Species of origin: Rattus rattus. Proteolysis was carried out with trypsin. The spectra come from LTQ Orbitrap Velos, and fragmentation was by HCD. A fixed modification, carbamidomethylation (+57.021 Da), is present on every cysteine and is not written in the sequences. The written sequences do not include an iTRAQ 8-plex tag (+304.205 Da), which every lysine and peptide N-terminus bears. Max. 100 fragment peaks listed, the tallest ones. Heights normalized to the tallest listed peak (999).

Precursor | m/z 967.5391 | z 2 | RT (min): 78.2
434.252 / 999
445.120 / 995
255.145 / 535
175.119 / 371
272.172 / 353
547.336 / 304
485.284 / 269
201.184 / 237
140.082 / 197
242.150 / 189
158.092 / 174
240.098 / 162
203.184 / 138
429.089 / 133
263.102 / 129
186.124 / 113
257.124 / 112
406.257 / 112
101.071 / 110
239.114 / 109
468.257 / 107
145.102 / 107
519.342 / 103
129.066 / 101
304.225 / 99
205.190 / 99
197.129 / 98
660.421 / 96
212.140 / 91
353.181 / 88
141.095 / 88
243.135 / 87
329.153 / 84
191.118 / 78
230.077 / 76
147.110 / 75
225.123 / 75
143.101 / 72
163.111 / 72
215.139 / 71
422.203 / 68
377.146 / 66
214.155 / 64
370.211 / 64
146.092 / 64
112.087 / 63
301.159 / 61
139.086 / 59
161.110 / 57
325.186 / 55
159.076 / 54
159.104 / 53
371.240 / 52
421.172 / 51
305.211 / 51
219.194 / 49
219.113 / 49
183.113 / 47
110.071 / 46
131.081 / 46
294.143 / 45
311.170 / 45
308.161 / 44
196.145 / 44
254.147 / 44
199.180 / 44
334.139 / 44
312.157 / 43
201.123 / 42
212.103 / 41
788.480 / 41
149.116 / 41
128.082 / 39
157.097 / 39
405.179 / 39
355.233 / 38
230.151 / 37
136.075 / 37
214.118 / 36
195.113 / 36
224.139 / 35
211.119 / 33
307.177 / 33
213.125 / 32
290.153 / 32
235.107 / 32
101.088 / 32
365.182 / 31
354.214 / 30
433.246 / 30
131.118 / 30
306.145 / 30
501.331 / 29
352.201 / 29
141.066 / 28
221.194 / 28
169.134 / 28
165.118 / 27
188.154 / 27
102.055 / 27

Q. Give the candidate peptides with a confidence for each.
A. ELLQQISAFDNVPR, probability 99%

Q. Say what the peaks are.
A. {"101.071": "imm(Q)", "102.055": "imm(E)", "112.087": "imm(R-NH3)", "158.092": "y_1-NH3", "175.119": "y_1", "255.145": "y_2-NH3", "272.172": "y_2", "305.211": "intact tag", "306.145": "int. SAF", "311.170": "int. NVP", "334.139": "int. AFD", "354.214": "y_3-NH3", "355.233": "int. LLQ", "370.211": "int. LQQ", "371.240": "y_3", "377.146": "int. FDN", "406.257": "a_1", "421.172": "int. SAFD", "434.252": "b_1", "468.257": "y_4-NH3", "485.284": "y_4", "519.342": "a_2", "547.336": "b_2", "660.421": "b_3", "788.480": "b_4"}

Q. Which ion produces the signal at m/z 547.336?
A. At m/z 547.336: b_2, corresponding to the first 2 residues (EL), charge 1+.

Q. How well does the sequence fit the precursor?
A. By calculation the m/z is 967.5361, which means an error of +3.1 ppm.